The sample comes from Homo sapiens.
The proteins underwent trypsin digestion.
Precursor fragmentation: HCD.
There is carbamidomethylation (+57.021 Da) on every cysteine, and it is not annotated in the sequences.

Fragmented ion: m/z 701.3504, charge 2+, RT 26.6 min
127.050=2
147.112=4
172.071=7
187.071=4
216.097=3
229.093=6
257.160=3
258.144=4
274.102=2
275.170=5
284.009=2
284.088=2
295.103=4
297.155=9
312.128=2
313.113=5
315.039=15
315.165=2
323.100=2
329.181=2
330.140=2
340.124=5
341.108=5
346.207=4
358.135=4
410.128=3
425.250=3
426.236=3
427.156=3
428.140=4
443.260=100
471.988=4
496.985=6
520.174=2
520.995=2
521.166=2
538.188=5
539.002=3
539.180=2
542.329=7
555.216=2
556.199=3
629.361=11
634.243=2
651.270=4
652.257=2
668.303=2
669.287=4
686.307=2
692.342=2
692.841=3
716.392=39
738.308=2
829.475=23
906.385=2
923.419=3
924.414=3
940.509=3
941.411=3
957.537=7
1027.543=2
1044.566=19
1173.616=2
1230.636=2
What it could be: {"GNGESQLSSVPAQK": "99%"}
Calculated monoisotopic mass: 1400.6896 Da; Mass error: -2.4 ppm; Share of listed intensity explained: 79%; Cleavages seen: 12 of 13; Protein: 2'-5'-oligoadenylate synthase 2 (OAS2, P29728); Organism: Homo sapiens; Observed mass: 1400.686 Da
Peak labels:
- y_1, 147.11
- b_2, 172.07
- int(GE), 187.07
- int(SQ), 216.10
- b_3, 229.09
- y_2-H2O, 257.16
- y_2-NH3, 258.14
- int(GES), 274.10
- y_2, 275.17
- int(PAQ), 297.16
- y_3-NH3, 329.18
- a_4, 330.14
- b_4-H2O, 340.12
- b_4-NH3, 341.11
- y_3, 346.21
- b_4, 358.14
- y_4-H2O, 425.25
- y_4-NH3, 426.24
- b_5-H2O, 427.16
- b_5-NH3, 428.14
- y_4, 443.26
- y_5, 542.33
- b_6-H2O, 555.22
- b_6-NH3, 556.20
- y_6, 629.36
- b_7-H2O, 668.30
- b_7-NH3, 669.29
- b_7, 686.31
- prec-H2O++, 692.34
- prec-NH3++, 692.84
- y_7, 716.39
- y_8, 829.48
- y_9-NH3, 940.51
- y_9, 957.54
- y_10-NH3, 1027.54
- y_10, 1044.57
- y_11, 1173.62
- y_12, 1230.64